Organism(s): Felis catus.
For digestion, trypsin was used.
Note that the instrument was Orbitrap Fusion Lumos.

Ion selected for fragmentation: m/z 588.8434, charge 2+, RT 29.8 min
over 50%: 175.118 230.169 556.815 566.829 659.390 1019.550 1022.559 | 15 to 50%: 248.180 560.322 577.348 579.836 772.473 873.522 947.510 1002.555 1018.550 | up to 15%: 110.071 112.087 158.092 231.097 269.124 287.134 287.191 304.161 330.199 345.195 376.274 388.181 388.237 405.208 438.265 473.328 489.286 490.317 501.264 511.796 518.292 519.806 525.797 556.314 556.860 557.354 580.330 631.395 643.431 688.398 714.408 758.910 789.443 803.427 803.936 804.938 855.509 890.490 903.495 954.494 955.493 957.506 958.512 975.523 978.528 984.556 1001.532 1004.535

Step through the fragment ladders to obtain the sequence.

The precursor at m/z 588.8434, charge 2+, has a neutral mass of 1175.672 Da.

For the y series, read from the C-terminus and start from water plus a proton (19.018):
y1 175.118: +156.100 = R
y2 304.161: +129.043 = E
y3 405.208: +101.047 = T
y4 518.292: +113.084 = L/I
y6 688.398: +170.106 = a mass that would fit A + V, or G + L/I
y7 789.443: +101.045 = T
y8 890.490: +101.047 = T
Taking the last y ion from MH+ leaves 286.19 = G with the terminal +229.16

From the N-terminus, the b series, with one proton (1.007) as its origin:
b1 287.191: +286.184 = G with the terminal +229.16
b2 388.237: +101.046 = T
b3 489.286: +101.049 = T
b4 560.322: +71.036 = A
b5 659.390: +99.068 = V
b6 772.473: +113.083 = L/I
b7 873.522: +101.049 = T
b8 1002.555: +129.033 = E
Whole peptide (MH+, less water) minus the last b ion: 156.11 = R

The spectrum matches (tmt)-GTTAVLTER, whose calculated mass is 1175.671 Da. Telling L from I takes more than these masses.

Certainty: 0.99
Marked peaks:
175.118: y1
304.161: y2
405.208: y3
518.292: y4
688.398: y6
789.443: y7
890.490: y8
287.191: b1
388.237: b2
489.286: b3
560.322: b4
659.390: b5
772.473: b6
873.522: b7
1002.555: b8
158.092: y1-NH3
287.134: y2-NH3
388.181: y3-NH3
501.264: y4-NH3
855.509: b7-H2O
984.556: b8-H2O
631.395: a5
579.836: precursor-H2O^2
580.330: precursor-NH3^2
112.087: immonium R-NH3
230.169: whole tag